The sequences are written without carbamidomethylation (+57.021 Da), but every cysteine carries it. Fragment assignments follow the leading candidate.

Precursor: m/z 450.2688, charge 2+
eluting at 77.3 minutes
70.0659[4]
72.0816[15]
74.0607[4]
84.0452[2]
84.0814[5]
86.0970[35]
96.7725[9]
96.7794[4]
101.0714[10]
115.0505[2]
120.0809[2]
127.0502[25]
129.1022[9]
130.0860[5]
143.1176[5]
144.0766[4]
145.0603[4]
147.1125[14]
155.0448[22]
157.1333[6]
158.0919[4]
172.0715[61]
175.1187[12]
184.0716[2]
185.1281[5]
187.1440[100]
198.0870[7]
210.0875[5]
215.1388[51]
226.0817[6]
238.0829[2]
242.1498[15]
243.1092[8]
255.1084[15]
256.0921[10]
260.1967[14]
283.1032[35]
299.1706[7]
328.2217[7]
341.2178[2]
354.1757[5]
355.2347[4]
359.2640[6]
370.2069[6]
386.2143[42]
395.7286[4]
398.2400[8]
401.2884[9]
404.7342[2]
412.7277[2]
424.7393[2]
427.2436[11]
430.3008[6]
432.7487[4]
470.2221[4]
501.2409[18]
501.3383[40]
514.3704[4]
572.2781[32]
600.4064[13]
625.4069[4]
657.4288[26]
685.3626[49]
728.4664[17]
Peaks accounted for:
imm. V	72.0816
imm. K-NH3	84.0814
imm. L/I	86.0970
y1-H2O	129.1022
y1-NH3	130.0860
a2	144.0766
y1	147.1125
b2-NH3	155.0448
b2	172.0715
b3-NH3	226.0817
int. VAA	242.1498
b3	243.1092
y2	260.1967
b4-NH3	283.1032
int. AGVA	299.1706
int. VAAV	341.2178
int. AAVI	355.2347
y3	359.2640
y4	430.3008
y5	501.3383
y6	600.4064
y7	657.4288
y8	728.4664
Best match: GNAGVAAVIK
Confidence: 0.99
Alternatives: none found
Theoretical neutral mass: 898.5236 Da | Explained intensity: 42% | Bond coverage: 8 of 9 | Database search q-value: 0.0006 | Observed mass: 898.523 Da
Probably mixed in: TLLADGPGR/2 at m/z 450.25, with y1 175.1187, b2 215.1388, b3 328.2217, y4 386.2143, y5 501.2409, y6 572.2781, y7 685.3626

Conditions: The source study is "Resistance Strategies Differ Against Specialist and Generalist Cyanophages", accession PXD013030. Sample conditions: organism: Synechococcus; treatment: cyanophage infection. Proteolysis was carried out with trypsin. Fragment spectra were generated by HCD and measured on Q Exactive.